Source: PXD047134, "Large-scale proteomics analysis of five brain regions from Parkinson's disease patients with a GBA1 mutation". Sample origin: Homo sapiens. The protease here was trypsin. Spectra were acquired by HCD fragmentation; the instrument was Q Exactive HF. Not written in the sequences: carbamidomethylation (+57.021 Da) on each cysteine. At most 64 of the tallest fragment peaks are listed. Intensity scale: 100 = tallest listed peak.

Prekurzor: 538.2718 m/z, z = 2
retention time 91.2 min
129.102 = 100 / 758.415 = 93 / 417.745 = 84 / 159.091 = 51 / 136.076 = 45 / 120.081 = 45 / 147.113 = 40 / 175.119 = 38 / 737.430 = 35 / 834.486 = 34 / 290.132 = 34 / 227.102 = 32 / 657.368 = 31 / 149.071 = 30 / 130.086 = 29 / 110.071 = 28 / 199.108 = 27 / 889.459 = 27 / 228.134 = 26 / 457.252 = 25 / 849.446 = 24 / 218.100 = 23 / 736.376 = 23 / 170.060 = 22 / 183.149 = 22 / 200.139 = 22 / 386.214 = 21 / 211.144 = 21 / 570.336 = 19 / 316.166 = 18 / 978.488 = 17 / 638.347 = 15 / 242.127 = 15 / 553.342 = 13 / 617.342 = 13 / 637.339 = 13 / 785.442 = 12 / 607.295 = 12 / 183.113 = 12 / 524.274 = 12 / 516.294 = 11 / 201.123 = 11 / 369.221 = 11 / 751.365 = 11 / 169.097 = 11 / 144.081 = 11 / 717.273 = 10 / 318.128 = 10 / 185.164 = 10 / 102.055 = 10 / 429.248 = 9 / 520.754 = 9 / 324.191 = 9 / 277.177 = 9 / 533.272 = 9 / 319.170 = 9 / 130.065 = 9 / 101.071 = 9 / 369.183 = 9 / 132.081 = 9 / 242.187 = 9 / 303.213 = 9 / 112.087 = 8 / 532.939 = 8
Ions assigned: 112.087 immonium R-NH3, 159.091 immonium W, 175.119 y1, 290.132 a2, 318.128 b2, 386.214 y3, 457.252 y4, 570.336 y5, 657.368 y6, 758.415 y7, 889.459 y8
Top candidate: WMTSLAPNR - 0.99
Modifications: none
Elemental formula: C47H74N14O13S
Theoretical neutral mass: 1074.5280 Da
Error: +0.9 ppm
Matched intensity: 25%
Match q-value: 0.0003
Source protein: Ephexin-1 (NGEF, Q8N5V2)
Protein positions: 592-600
Measured neutral mass: 1074.529 Da
Stretches of unproven order: P7-N8